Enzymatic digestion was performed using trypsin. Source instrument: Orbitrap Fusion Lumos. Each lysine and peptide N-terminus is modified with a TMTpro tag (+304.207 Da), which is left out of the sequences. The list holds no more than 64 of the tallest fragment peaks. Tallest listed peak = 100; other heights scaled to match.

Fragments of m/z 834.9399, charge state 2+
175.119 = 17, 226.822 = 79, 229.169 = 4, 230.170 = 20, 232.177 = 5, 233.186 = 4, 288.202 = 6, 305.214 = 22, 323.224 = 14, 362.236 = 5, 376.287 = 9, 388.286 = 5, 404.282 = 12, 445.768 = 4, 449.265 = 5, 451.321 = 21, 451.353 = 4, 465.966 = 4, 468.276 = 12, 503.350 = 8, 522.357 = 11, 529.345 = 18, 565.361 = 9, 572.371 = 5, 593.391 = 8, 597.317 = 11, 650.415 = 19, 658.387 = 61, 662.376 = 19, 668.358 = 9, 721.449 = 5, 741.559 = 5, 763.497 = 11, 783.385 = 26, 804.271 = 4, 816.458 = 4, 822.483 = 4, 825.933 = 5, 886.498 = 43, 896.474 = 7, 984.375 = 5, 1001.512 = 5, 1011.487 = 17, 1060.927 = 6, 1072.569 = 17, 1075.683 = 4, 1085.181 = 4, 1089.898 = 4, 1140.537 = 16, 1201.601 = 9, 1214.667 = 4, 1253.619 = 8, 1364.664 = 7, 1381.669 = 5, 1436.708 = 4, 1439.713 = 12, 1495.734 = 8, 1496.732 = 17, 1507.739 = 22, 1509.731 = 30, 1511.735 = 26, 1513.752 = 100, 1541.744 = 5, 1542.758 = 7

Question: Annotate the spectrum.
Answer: y_1 +R = 175.119, y_2 +I = 288.202, y_4 +LQ = 529.345, y_5 +E = 658.387, y_7 +LD = 886.498, y_8 +D = 1001.512, y_9 +A = 1072.569, y_10 +E = 1201.601, b_1 +Y = 468.276, b_2 +E = 597.317, b_3 +A = 668.358, b_4 +D = 783.385, b_5 +L = 896.474, b_6 +D = 1011.487, b_7 +E = 1140.537, b_8 +L = 1253.619, b_9 +Q = 1381.669, b_9-NH3 = 1364.664, precursor-H2O++ = 825.933, intact tag = 305.214

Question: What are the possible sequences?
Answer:
1. YEADLDELQIR - 99%

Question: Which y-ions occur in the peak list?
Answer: y1, y2, y4, y5, y7, y8, y9 and y10.

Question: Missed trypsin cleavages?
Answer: No missed cleavages.

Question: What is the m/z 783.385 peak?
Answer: m/z 783.385 = b_4; the first 4 residues (YEAD), charge 1+.